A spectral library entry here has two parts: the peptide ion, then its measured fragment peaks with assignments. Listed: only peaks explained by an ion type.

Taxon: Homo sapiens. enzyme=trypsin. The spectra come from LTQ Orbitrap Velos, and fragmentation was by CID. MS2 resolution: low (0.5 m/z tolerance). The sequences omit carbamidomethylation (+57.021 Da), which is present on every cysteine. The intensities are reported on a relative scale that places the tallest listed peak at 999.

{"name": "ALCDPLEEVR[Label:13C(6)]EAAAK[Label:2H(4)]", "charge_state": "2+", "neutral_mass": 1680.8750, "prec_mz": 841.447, "mz": [276.21,460.25,611.91,655.40,669.45,749.15,754.51,799.39,805.75,883.46,1012.47,1013.54,1125.56,1205.63,1222.64,1223.62,1319.48,1337.62,1338.65,1460.56,1461.54,1531.62,1532.61], "intensity": [80,60,999,127,61,240,127,86,100,113,200,86,70,68,438,227,61,80,73,139,106,102,65], "ion": ["y3-NH3","b4","y11++","y6","y12++","y13++","y7","b7","y14++","y8","y9","y9 13C","y10","y11-NH3","y11","y11 13C","y12-H2O","y12","y12 13C","b13","b13 13C","b14","b14 13C"]}
Probability correct: 99%